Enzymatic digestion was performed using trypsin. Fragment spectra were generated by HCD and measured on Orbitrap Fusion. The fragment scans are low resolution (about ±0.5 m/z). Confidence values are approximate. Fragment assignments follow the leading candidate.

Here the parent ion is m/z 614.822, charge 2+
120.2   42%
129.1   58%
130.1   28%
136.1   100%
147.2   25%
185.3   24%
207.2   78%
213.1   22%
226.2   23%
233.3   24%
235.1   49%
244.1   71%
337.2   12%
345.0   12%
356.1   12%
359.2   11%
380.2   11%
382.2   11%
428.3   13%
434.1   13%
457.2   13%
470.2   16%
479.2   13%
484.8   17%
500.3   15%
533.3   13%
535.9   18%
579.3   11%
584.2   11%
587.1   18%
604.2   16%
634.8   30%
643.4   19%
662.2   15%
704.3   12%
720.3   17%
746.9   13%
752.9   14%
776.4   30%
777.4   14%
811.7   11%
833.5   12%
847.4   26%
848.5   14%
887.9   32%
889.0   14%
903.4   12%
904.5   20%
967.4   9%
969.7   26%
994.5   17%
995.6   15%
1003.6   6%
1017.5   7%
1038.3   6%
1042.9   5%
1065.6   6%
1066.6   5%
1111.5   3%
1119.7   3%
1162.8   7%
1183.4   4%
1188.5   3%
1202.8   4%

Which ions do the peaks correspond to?
immonium F (120.2) | y1-H2O (129.1) | y1 (147.2) | a2 (207.2) | y2-H2O (226.2) | b2 (235.1) | y2 (244.1) | b3 (382.2) | y10(2+) (533.3) | y6 (662.2) | y7 (776.4) | y7 M+1 (777.4) | y8 (847.4) | y8 M+1 (848.5) | b9-H2O (967.4) | y9 (994.5)

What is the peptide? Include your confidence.
YAFANFTAVPK
Confidence: 99%